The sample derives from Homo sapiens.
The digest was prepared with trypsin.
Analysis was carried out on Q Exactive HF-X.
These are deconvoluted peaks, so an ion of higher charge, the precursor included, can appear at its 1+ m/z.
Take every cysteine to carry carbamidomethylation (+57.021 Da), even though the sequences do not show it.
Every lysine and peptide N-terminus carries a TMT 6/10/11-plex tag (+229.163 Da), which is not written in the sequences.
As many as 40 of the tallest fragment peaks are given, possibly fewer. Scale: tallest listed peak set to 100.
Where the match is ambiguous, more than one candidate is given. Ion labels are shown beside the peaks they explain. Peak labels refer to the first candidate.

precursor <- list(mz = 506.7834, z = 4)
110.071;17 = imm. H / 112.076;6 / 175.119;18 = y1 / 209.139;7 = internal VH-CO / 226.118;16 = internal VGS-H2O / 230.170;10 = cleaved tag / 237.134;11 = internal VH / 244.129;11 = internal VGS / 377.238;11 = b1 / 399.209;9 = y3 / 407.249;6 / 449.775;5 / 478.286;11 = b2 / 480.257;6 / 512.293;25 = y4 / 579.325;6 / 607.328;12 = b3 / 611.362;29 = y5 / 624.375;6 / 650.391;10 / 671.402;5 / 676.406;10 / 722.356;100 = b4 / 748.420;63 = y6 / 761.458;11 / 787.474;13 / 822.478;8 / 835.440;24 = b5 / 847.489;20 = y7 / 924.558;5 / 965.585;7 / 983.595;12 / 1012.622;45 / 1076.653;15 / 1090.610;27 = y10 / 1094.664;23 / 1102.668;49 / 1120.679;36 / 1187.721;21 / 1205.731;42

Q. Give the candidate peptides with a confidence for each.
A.
1) FTEDLVGSVVHVLSHR | confident, 99%

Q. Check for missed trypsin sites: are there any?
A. No site was missed.

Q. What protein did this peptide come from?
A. MTOR-associated protein MEAK7 (MEAK7, Q6P9B6), residues 129 to 144.

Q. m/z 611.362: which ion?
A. m/z 611.362, ion y5, the last 5 residues (VLSHR), charge 1+.

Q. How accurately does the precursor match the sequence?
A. m/z (calc) = 506.7836; error = -0.4 ppm.